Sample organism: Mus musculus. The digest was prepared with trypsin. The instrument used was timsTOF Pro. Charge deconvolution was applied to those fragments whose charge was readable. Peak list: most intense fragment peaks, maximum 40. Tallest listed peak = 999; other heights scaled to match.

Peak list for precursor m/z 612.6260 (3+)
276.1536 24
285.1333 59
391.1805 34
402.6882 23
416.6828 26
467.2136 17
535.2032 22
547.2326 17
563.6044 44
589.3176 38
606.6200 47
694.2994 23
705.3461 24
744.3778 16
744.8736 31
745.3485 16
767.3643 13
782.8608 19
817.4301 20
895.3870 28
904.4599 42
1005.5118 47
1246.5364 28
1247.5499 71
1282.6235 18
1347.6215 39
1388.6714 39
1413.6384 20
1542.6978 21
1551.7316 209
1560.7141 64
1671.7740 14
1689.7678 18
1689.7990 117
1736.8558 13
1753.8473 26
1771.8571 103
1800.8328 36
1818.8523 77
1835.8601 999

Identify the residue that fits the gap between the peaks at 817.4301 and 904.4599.
Difference 87.0298, in line with serine (S) (residue mass 87.0320).

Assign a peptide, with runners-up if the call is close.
{"FHYM(ox)VHTSLDVVDEK": "high"}

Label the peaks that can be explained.
1835.86: p, 1551.73: y13, 1247.55: b10, 1560.71: b13, 285.13: b2, 1005.51: y9, 606.62: p-H2O+++, 563.60: y14+++, 904.46: y8, 1388.67: y12, 589.32: y5, 391.18: y3, 276.15: y2, 694.30: b5, 1542.70: b13-H2O, 817.43: y7, 1282.62: b11-CH4SO, 1689.77: b14, 547.23: int(HYM(ox)V), 767.36: y13-H2O++